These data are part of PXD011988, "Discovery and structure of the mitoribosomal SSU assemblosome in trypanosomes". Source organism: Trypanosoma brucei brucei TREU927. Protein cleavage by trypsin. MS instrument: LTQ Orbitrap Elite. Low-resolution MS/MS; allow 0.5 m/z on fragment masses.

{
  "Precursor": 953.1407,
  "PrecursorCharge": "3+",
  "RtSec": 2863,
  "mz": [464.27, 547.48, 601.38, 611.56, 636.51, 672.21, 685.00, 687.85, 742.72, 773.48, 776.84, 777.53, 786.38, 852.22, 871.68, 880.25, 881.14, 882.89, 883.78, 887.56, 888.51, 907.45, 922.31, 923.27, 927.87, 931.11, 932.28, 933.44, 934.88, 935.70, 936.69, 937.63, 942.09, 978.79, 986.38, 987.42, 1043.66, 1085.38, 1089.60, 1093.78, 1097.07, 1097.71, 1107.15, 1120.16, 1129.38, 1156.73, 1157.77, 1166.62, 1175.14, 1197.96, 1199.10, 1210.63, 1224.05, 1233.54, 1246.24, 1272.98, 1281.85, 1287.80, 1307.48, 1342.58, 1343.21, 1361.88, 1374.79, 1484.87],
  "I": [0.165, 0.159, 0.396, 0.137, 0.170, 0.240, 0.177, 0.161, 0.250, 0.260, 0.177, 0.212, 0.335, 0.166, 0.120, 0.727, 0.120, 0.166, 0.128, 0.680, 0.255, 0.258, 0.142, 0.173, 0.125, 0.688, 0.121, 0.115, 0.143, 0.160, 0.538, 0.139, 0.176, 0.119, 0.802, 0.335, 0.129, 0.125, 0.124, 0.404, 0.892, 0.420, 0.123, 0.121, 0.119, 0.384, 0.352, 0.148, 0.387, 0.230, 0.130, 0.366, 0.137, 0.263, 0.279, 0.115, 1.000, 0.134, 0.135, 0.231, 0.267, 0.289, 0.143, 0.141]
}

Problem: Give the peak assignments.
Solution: 464.27 [y(4)+]; 547.48 [b(11)++ or b(5)-H2O+]; 601.38 [y(5)+]; 611.56 [b(12)++]; 636.51 [b(6)+]; 685.00 [b(13)++]; 687.85 [y(13)++]; 742.72 [b(14)++]; 773.48 [y(7)+]; 880.25 [b(17)++]; 882.89 [y(16)++]; 887.56 [y(8)+]; 888.51 [y(8)+ isotope]; 907.45 [b(9)+]; 936.69 [b(18)++]; 978.79 [b(10)+]; 986.38 [y(9)+ or b(19)++]; 1093.78 [b(21)++ or b(11)+]; 1120.16 [b(22)-H2O++]; 1129.38 [b(22)++]; 1156.73 [y(11)+]; 1157.77 [y(11)+ isotope]; 1197.96 [b(23)++]; 1233.54 [b(24)++]; 1374.79 [y(13)+]

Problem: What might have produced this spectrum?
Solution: RLASHAASIADQFDAM(ox)GLVNTAHAFAR
P(correct): 99%

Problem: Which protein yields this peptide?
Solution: RNA-editing substrate-binding complex 6 protein domain-containing protein (Tb05.26K5.120, Q57ZX7), residues 392 to 418.

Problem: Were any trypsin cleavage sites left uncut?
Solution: The missed-cleavage count is 1, with no cut after R1.

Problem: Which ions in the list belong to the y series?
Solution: y4, y5, y7, y8, y11, y13 and y16.

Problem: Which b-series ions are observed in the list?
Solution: b6, b9, b10, b12, b13, b14, b17, b18, b22, b23 and b24.